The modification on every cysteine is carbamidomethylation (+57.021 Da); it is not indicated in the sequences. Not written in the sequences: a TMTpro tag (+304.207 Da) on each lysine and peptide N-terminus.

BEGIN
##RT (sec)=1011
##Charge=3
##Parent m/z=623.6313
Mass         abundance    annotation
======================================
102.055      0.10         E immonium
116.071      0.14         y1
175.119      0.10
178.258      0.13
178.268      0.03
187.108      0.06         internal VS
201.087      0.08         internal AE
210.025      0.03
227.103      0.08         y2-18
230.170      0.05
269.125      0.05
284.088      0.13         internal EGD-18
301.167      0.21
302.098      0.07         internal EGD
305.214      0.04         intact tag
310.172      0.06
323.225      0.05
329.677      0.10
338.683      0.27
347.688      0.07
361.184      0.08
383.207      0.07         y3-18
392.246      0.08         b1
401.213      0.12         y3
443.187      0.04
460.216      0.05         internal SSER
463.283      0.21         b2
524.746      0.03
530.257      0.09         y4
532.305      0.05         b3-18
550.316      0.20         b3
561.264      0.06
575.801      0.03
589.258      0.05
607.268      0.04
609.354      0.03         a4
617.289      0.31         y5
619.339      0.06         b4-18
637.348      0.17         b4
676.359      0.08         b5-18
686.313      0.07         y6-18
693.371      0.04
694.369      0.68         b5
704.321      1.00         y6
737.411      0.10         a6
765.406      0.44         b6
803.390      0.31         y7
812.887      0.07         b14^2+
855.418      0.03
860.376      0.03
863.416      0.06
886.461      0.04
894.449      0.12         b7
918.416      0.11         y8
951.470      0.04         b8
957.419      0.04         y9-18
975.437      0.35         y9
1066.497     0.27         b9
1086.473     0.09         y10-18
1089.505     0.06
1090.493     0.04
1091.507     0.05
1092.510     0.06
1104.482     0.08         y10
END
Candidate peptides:
  SASSGAEGDVSSEREP (99%)
Mods: only the fixed ones
Molecular formula: C68[13C]7H122N20[15N]2O33
Calculated mass: 1867.8720 Da
Error: +0.0 ppm
Backbone bonds with an ion: 15 of 15
Source protein: D-aminoacyl-tRNA deacylase 1 (Dtd1, Q9DD18)
Species: Mus musculus
Order not shown by the fragments: none

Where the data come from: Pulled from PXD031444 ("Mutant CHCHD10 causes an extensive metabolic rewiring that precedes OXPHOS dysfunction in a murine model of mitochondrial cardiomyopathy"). Sample origin: Mus musculus. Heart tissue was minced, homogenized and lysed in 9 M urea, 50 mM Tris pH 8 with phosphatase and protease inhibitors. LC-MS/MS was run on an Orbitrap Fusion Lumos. Digestion: trypsin. Instrument = Orbitrap Fusion Lumos; fragmentation = HCD.